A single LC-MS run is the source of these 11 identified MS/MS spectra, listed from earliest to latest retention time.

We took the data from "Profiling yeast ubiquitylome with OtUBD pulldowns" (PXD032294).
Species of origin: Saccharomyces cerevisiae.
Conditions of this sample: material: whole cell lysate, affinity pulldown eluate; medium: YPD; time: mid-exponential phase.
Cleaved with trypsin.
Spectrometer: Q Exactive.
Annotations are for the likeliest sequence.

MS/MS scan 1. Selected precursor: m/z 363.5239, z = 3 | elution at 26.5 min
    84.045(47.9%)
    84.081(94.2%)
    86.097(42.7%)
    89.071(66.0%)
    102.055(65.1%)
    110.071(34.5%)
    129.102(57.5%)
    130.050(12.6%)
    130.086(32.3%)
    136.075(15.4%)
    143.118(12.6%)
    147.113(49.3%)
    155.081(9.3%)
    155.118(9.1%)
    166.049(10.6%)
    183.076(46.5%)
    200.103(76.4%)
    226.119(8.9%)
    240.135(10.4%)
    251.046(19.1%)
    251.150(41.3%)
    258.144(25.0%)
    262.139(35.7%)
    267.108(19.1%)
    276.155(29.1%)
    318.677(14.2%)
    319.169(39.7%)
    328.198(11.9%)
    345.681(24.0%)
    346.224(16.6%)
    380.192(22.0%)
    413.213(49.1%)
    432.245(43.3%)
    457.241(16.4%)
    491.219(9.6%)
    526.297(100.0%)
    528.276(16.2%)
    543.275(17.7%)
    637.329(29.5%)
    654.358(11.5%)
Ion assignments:
y1 +K: 147.113
y2 +D: 262.139
y4 +GL: 432.245
b3 +KQA: 328.198
b4 +E: 457.241
b5 +A: 528.276
y1-H2O: 129.102
y1-NH3: 130.086
y5-H2O: 543.275
b2-NH3: 240.135
imm. E-H2O: 84.045
imm. K-NH3: 84.081
imm. L/I: 86.097
imm. E: 102.055
Peptide call: KQAEAEGLDK
Certainty: 0.99
Modifications: none
Elemental formula: C45H77N13O18
Calculated monoisotopic mass: 1087.5510 Da
Share of listed intensity explained: 42%
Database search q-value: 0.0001

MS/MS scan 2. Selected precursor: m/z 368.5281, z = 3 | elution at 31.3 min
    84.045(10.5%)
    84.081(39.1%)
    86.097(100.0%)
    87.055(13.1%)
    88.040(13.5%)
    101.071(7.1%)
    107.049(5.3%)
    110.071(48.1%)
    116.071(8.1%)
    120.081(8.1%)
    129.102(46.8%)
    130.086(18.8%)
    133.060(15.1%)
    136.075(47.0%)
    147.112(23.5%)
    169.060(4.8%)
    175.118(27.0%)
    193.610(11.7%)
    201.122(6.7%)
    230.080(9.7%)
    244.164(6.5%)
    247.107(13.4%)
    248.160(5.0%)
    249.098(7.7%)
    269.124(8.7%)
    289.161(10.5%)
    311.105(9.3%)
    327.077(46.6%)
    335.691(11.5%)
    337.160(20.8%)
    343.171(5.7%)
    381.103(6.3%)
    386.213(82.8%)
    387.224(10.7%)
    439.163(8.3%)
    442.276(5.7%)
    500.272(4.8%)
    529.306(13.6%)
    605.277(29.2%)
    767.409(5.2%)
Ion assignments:
y1 +R: 175.118
y2 +N: 289.161
y3 +P: 386.213
y3++: 193.610
y7: 767.409
b3 +AQH: 337.160
b6 +PGN: 605.277
internal PGN: 269.124
imm. Q-NH3: 84.045
imm. L/I: 86.097
imm. N: 87.055
imm. Q: 101.071
imm. H: 110.071
Peptide call: AQHPGNIPNR
Certainty: 0.99
Modifications: none
Elemental formula: C46H74N18O14
Calculated monoisotopic mass: 1102.5632 Da
Share of listed intensity explained: 48%
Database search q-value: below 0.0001

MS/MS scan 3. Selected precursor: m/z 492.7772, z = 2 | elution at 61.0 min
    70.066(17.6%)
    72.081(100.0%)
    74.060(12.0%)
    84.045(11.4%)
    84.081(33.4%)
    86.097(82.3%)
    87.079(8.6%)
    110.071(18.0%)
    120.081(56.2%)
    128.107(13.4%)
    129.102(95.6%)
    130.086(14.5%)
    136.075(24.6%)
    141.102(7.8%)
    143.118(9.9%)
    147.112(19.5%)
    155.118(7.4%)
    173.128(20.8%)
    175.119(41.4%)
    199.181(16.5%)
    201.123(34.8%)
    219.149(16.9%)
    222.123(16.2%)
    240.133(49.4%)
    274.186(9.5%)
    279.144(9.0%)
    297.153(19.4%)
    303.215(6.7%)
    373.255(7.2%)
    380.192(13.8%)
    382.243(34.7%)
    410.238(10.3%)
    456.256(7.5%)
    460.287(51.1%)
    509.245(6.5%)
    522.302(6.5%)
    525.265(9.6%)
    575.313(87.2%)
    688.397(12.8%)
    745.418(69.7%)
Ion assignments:
y1 +R: 175.119
y2 +V: 274.186
y3 +V: 373.255
y4 +S: 460.287
y5 +D: 575.313
y6 +I: 688.397
y7 +G: 745.418
b2 +[Gln->pyro-Glu]-QK: 240.133
b3 +G: 297.153
b4 +I: 410.238
b5 +D: 525.265
b2-H2O: 222.123
b3-H2O: 279.144
a1: 84.045
a4: 382.243
imm. V: 72.081
imm. K-NH3: 84.081
imm. L/I: 86.097
Peptide call: [Gln->pyro-Glu]-QKGIDSVVR
Certainty: 0.99
Modifications: cyclisation to pyroglutamate on the N-terminus
Elemental formula: C42H73N13O14
Calculated monoisotopic mass: 983.5400 Da
Share of listed intensity explained: 60%
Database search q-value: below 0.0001

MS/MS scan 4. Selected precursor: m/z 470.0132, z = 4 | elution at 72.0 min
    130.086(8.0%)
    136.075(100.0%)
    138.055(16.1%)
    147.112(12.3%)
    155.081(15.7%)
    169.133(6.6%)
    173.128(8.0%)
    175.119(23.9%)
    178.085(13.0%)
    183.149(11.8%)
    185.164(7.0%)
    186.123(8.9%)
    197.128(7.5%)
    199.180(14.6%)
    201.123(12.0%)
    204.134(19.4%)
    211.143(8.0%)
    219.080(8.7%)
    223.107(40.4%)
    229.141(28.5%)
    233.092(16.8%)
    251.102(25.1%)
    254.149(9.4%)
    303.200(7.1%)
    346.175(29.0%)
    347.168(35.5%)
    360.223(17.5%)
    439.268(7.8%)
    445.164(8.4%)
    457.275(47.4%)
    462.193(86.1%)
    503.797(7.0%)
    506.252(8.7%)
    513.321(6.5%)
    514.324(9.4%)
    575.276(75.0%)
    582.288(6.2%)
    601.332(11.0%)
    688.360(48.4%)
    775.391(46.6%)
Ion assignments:
y1 +K: 147.112
y2 +G: 204.134
y3 +V: 303.200
y4 +G: 360.223
y5 +P: 457.275
y5++: 229.141
y7 +GS: 601.332
b2 +AM[Oxidation]: 219.080
y1-NH3: 130.086
y2-H2O: 186.123
b2-CH4SO: 155.081
Peptide call: AM[Oxidation]QVHKPILLEGSPGVGK
Certainty: 0.90
Modifications: oxidation on M2
Elemental formula: C83H141N23O24S
Calculated monoisotopic mass: 1876.0241 Da
Share of listed intensity explained: 21%
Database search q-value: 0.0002

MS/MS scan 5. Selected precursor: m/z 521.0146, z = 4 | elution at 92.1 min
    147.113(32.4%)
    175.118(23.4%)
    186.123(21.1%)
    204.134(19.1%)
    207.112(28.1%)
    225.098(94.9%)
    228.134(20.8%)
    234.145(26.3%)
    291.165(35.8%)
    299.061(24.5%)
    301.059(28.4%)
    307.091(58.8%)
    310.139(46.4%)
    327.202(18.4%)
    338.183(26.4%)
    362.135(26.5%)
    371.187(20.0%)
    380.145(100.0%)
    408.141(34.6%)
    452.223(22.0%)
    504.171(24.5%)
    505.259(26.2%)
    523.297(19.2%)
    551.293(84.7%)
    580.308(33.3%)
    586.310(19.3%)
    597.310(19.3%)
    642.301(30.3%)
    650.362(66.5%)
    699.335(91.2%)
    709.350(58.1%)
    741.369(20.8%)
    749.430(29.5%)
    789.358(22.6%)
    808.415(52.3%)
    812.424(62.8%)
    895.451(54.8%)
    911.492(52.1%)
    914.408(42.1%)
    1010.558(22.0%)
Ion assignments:
y1 +K: 147.113
y2 +G: 204.134
y7: 789.358
b12++: 597.310
y2-H2O: 186.123
Peptide call: KEEAAPKPPSSAVFSM[Oxidation]FGGK
Certainty: 0.90
Modifications: oxidation on M16
Elemental formula: C93H145N23O29S
Calculated monoisotopic mass: 2080.0299 Da
Share of listed intensity explained: 7%
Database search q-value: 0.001

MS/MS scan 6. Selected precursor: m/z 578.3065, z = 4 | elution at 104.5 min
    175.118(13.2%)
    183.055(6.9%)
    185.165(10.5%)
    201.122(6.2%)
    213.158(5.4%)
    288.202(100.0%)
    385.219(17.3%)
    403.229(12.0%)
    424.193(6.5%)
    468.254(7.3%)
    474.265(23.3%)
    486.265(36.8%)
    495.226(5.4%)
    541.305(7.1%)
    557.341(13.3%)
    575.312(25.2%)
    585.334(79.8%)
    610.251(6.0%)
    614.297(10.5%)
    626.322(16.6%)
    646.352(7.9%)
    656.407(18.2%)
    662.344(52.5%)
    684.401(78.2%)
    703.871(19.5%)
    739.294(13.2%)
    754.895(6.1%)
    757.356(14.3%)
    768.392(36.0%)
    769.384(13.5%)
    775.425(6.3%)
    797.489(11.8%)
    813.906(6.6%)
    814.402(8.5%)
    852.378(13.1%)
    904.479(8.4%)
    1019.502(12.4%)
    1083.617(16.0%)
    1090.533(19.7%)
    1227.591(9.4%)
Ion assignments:
y1 +R: 175.118
y2 +L: 288.202
y3 +D: 403.229
y4 +A: 474.265
y5 +T: 575.312
y6 +S: 662.344
y7 +I: 775.425
y8 +E: 904.479
y9 +D: 1019.502
y10 +A: 1090.533
y11 +H: 1227.591
y11++: 614.297
y14++ +SAQ: 757.356
y15++ +I: 813.906
b3 +RID: 385.219
b4 +T: 486.265
b5 +V: 585.334
b6 +V: 684.401
b7 +I: 797.489
b10 +SAQ: 1083.617
b12++ +HA: 646.352
b13++ +D: 703.871
b14++ +E: 768.392
b4-H2O: 468.254
a5: 557.341
a6: 656.407
internal VI-CO: 185.165
internal TV: 201.122
internal VI: 213.158
internal SAQH: 424.193
y15++ 13C: 814.402
Peptide call: RIDTVVISAQHADEISTADLR
Certainty: 0.99
Modifications: none
Elemental formula: C97H164N30O35
Calculated monoisotopic mass: 2309.1975 Da
Share of listed intensity explained: 89%
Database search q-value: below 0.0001

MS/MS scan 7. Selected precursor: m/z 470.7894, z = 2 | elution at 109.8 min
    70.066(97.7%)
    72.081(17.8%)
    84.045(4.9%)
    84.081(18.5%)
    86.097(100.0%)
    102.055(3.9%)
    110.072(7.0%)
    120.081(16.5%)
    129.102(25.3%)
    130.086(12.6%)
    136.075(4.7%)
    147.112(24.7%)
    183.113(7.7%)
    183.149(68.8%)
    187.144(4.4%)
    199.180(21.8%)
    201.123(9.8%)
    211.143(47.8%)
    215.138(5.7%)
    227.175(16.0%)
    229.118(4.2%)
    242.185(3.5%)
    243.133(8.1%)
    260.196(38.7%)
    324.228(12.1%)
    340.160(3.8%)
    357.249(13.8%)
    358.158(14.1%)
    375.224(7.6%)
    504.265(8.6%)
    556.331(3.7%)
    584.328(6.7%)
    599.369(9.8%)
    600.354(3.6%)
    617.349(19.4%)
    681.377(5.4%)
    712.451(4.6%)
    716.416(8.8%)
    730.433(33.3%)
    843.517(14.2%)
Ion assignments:
y1 +K: 147.112
y2 +L: 260.196
y3 +D: 375.224
y4 +E: 504.265
y5 +I: 617.349
y6 +I: 730.433
y7 +L: 843.517
b2 +PL: 211.143
b3 +I: 324.228
b6 +IED: 681.377
y1-H2O: 129.102
y1-NH3: 130.086
y2-H2O: 242.185
a2: 183.149
internal LI-CO: 199.180
internal DL-CO: 201.123
internal IE-CO: 215.138
internal LI: 227.175
internal DL: 229.118
internal IE: 243.133
internal IED: 358.158
imm. P: 70.066
imm. E-H2O: 84.045
imm. K-NH3: 84.081
imm. L/I: 86.097
imm. E: 102.055
Peptide call: PLIIEDLK
Certainty: 0.90
Close rivals: EVIELPLK 0.05
Modifications: none
Elemental formula: C44H77N9O13
Calculated monoisotopic mass: 939.5641 Da
Share of listed intensity explained: 85%

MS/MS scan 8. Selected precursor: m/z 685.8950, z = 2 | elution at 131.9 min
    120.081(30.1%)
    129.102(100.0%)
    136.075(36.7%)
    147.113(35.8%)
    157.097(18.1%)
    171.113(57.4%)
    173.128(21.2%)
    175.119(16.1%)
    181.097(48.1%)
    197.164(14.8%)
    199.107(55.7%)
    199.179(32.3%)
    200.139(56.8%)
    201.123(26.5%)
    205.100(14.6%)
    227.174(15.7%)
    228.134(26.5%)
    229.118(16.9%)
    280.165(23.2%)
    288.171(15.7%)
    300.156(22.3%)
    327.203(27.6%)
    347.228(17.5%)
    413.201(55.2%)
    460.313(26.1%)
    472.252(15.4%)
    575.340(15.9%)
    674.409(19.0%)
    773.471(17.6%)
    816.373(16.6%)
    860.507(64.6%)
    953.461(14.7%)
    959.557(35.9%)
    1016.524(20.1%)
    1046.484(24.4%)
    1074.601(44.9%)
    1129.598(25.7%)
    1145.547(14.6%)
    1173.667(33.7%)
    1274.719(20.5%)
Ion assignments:
y1 +K: 147.113
y8: 1016.524
y9 +L: 1129.598
y1-H2O: 129.102
imm. F: 120.081
imm. Y: 136.075
Peptide call: KLLGFQFYNLK
Certainty: 0.90
Modifications: none
Elemental formula: C68H103N15O15
Calculated monoisotopic mass: 1369.7758 Da
Share of listed intensity explained: 21%
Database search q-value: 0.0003

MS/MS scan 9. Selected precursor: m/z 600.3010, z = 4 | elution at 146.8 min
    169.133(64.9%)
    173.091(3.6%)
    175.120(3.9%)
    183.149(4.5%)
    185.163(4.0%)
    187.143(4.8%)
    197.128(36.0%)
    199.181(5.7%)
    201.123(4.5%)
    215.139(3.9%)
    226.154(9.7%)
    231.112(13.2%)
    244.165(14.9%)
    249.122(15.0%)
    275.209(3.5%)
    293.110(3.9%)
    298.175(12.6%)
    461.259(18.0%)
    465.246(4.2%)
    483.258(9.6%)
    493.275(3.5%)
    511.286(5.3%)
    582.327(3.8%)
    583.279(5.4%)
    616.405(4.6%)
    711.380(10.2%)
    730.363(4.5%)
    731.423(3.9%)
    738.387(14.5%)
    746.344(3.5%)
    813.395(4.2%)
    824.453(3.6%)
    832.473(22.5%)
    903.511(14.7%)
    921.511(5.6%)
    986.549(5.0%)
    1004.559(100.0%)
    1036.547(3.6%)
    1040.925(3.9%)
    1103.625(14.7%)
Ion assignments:
y2 +PK: 244.165
y6: 711.380
y7 +L: 824.453
y8 +P: 921.511
y8++: 461.259
y9 +D: 1036.547
y2-H2O: 226.154
y8-H2O: 903.511
a2: 249.122
Peptide call: EFLM[Oxidation]AEIEHFVDPLDKSHPK
Certainty: 0.90
Modifications: oxidation on M4
Elemental formula: C109H164N26O33S
Calculated monoisotopic mass: 2397.1675 Da
Share of listed intensity explained: 20%
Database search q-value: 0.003

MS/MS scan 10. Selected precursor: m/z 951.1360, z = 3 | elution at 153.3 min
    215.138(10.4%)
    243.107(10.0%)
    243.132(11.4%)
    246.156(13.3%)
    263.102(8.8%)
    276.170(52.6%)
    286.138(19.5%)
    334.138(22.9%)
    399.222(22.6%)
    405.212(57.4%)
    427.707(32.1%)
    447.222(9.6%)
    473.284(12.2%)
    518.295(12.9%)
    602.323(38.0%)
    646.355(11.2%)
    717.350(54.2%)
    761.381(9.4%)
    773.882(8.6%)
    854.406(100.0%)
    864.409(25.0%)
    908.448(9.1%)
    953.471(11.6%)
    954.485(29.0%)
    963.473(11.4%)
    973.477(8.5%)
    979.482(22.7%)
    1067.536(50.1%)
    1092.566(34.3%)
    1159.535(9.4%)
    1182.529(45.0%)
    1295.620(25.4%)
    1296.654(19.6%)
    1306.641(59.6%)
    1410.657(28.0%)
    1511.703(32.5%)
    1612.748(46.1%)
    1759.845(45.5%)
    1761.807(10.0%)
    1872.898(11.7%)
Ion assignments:
y2 +AR: 246.156
y4 +NI: 473.284
y5 +E: 602.323
y6 +D: 717.350
y7 +H: 854.406
y7++: 427.707
y8 +V: 953.471
y11 +LDN: 1295.620
y12 +D: 1410.657
y13 +T: 1511.703
y14 +T: 1612.748
y16 +IF: 1872.898
b2 +FK: 276.170
b3 +E: 405.212
b4 +L: 518.295
b5 +Q: 646.355
b6 +D: 761.381
b7 +F: 908.448
b8 +A: 979.482
b9 +I: 1092.566
y17-H2O++: 963.473
internal EL-CO: 215.138
internal EL: 243.132
internal DF: 263.102
internal DFA: 334.138
internal DFAI: 447.222
Peptide call: FKELQDFAIFTTDLDNVHDENIAR
Certainty: 0.99
Modifications: none
Elemental formula: C127H191N33O42
Calculated monoisotopic mass: 2850.3824 Da
Share of listed intensity explained: 66%
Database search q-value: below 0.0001

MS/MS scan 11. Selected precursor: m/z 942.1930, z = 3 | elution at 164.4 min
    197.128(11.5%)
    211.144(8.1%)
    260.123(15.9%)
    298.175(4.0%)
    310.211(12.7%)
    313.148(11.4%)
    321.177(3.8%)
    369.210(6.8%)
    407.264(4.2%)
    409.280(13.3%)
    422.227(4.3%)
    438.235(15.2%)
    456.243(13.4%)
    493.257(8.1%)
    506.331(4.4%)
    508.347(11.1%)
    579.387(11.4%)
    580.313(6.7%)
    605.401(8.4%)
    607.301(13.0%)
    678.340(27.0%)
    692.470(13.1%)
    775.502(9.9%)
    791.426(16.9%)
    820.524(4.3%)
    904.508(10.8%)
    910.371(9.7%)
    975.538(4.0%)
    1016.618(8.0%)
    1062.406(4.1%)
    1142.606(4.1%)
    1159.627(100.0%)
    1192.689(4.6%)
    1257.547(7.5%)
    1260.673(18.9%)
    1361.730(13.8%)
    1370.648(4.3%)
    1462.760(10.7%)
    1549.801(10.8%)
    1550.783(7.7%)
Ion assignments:
y3 +SSK: 321.177
y4 +T: 422.227
y5 +A: 493.257
y6 +N: 607.301
y7 +A: 678.340
y8 +I: 791.426
y9 +L: 904.508
y10 +A: 975.538
y12 +PS: 1159.627
y12++: 580.313
y13 +T: 1260.673
y14 +T: 1361.730
y15 +T: 1462.760
y16 +S: 1549.801
b3 +SAT: 260.123
b5 +PV: 456.243
y12-NH3: 1142.606
b5-H2O: 438.235
b11-H2O: 1016.618
internal PV: 197.128
internal PI: 211.144
internal TPV: 298.175
internal VPI: 310.211
internal ATPV: 369.210
internal PVPI: 407.264
internal VPIV: 409.280
internal PVPIV: 506.331
internal PIVVV: 508.347
internal PIVVVA: 579.387
internal PVPIVV: 605.401
Peptide call: SATPVPIVVVALQSTTTPSALIANATSSK
Certainty: 0.99
Modifications: none
Elemental formula: C124H214N32O42
Calculated monoisotopic mass: 2823.5593 Da
Share of listed intensity explained: 84%
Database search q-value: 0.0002